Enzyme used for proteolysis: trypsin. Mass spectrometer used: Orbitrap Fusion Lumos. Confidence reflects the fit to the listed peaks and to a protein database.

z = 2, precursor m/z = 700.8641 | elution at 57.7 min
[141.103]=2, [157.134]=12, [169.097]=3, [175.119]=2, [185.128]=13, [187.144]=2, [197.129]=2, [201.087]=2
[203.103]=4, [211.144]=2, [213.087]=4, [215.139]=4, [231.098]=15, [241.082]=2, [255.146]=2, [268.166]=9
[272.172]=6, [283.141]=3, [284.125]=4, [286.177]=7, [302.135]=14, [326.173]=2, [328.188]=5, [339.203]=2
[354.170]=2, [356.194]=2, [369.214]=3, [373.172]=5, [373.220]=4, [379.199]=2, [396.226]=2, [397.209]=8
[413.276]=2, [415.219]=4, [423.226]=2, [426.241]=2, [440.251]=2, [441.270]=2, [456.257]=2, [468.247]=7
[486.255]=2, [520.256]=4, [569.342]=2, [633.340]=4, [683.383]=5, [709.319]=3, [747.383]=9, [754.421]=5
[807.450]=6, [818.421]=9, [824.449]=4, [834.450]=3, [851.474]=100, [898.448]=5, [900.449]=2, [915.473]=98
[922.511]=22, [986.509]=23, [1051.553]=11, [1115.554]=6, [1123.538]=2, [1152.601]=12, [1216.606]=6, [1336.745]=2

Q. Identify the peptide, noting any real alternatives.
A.
1. ALTEAPANLM[Oxidation]TPR (prob. 99%)

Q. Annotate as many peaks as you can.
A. 141.103 [internal AP-28] | 157.134 [a2] | 169.097 [internal AP] | 175.119 [y1] | 185.128 [b2] | 187.144 [internal LT-28] | 197.129 [internal LT-18] | 201.087 [internal EA] | 203.103 [internal TE-28] | 213.087 [internal TE-18] | 215.139 [internal LT] | 231.098 [internal TE] | 255.146 [y2-17] | 268.166 [b3-18] | 272.172 [y2] | 283.141 [internal PAN] | 284.125 [internal TEA-18] | 286.177 [b3] | 302.135 [internal TEA] | 356.194 [y3-17] | 373.220 [y3] | 396.226 [internal PANL] | 397.209 [b4-18] | 415.219 [b4] | 456.257 [y4-64] | 468.247 [b5-18] | 486.255 [b5] | 520.256 [y4] | 569.342 [y5-64] | 633.340 [y5] | 683.383 [y6-64] | 747.383 [y6] | 754.421 [y7-64] | 818.421 [y7] | 851.474 [y8-64] | 898.448 [y8-17] | 915.473 [y8] | 922.511 [y9-64] | 986.509 [y9] | 1051.553 [y10-64] | 1115.554 [y10] | 1152.601 [y11-64] | 1216.606 [y11]